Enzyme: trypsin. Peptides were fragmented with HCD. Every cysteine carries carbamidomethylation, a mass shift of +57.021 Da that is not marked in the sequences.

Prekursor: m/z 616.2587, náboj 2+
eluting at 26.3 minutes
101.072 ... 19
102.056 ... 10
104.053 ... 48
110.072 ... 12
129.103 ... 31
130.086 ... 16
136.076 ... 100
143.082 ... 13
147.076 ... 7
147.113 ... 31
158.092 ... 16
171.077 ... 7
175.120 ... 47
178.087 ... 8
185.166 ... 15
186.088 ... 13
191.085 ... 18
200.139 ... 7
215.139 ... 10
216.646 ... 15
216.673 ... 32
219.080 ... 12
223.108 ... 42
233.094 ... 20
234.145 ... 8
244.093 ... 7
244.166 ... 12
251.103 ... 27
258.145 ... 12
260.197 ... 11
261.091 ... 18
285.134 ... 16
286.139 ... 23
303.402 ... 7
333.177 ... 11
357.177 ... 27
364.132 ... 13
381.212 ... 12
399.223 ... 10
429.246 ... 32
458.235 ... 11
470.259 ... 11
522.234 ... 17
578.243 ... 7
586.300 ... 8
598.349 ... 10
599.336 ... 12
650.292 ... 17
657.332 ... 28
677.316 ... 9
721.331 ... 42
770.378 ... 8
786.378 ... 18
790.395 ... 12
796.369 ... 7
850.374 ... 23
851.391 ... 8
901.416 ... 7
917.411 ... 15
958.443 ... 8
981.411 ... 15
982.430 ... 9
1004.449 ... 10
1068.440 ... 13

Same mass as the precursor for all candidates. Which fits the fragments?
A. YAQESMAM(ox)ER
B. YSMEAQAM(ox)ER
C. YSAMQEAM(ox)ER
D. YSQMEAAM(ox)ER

B fits best.

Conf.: 0.99
Labelled peaks: 101.072 is imm Q, 102.056 is imm E, 104.053 is imm M, 136.076 is imm Y, 158.092 is y1-NH3, 175.120 is y1, 223.108 is a2, 233.094 is b2-H2O, 251.103 is b2, 364.132 is b3-H2O, 458.235 is y4-CH4SO, 522.234 is y4, 650.292 is y5, 657.332 is y6-CH4SO, 721.331 is y6, 786.378 is y7-CH4SO, 850.374 is y7, 917.411 is y8-CH4SO, 981.411 is y8, 1004.449 is y9-CH4SO, 1068.440 is y9